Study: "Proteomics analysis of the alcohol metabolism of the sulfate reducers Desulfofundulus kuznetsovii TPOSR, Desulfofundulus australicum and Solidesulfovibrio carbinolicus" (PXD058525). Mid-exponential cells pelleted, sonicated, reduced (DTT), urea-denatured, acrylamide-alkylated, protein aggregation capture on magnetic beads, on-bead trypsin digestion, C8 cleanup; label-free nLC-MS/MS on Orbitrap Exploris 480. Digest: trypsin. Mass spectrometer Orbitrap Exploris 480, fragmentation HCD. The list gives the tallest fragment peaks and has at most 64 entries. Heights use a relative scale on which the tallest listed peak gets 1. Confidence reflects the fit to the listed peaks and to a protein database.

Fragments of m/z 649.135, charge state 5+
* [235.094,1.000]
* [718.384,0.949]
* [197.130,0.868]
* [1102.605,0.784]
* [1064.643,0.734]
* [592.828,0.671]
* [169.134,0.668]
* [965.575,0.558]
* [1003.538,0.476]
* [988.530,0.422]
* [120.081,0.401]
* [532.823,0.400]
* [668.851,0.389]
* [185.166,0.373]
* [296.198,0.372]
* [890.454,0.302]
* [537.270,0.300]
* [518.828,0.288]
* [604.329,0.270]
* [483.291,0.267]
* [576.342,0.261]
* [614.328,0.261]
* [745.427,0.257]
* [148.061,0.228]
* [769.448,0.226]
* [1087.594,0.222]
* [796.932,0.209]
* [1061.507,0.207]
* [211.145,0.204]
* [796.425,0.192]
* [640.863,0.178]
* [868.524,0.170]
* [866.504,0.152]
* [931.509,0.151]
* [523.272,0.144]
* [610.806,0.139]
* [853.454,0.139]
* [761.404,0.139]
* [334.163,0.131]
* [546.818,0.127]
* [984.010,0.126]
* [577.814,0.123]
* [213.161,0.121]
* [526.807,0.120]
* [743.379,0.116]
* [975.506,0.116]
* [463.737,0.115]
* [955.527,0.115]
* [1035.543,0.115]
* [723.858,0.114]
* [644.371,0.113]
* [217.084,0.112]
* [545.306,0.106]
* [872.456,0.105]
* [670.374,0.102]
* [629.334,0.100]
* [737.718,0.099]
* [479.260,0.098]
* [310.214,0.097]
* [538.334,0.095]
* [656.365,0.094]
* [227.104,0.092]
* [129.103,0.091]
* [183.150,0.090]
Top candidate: RANHLYGNFFPEPQAMLTPDSKLPGLDGR
Posterior probability: 60%
Runners-up: -
Labelled peaks:
m/z 120.081: Imm-F
m/z 463.737: b8^2+
m/z 537.270: b9^2+
m/z 577.814: y11^2+
m/z 610.806: b10^2+
m/z 614.328: y6
m/z 723.858: b12^2+
Likely interfering peptide: LPVGWTVAEGLR (2+, m/z 649.37): b2 211.145, b3 310.214, y5 545.306, y7 745.427, y8 931.509, y9 988.530, y10 1087.594